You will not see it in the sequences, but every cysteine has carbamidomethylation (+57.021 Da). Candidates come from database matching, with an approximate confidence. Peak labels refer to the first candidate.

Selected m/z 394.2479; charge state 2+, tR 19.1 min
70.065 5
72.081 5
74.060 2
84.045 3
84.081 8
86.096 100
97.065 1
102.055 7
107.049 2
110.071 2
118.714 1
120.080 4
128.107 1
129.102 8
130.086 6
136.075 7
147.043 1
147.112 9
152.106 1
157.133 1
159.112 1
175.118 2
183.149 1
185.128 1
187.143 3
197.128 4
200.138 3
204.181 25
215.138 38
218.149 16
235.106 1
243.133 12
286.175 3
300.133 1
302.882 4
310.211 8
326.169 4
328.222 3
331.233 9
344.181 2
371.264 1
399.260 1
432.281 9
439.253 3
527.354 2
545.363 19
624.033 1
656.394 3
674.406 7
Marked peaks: 147.112 y(1) +K | 218.149 y(2) +A | 331.233 y(3) +L | 432.281 y(4) +T | 545.363 y(5) +L | 674.406 y(6) +E | 243.133 b(2) +LE | 129.102 y(1)-H2O | 130.086 y(1)-NH3 | 200.138 y(2)-H2O | 527.354 y(5)-H2O | 656.394 y(6)-H2O | 439.253 b(4)-H2O | 215.138 a(2) | 328.222 a(3) | 157.133 LA-CO internal | 185.128 LA internal | 286.175 TLA internal | 326.169 ELT-H2O internal | 344.181 ELT internal | 399.260 LTLA internal | 74.060 immonium T | 84.045 immonium E-H2O | 84.081 immonium K-NH3 | 86.096 immonium L/I | 102.055 immonium E
Suggested sequence: LELTLAK, probability 99%
Calculated monoisotopic mass: 786.4851 Da; Error: -4.9 ppm; Backbone bonds with an ion: 6 of 6; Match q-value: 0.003; Measured neutral mass: 786.481 Da; Residues whose order the peaks leave open: none

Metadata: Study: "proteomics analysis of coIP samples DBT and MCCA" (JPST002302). The sample under study is from Mus musculus. Sample conditions: genotype: wild type; treatment: anti-DBT antibody pull-down. The protease used was trypsin. Run on Q Exactive, fragmented with HCD.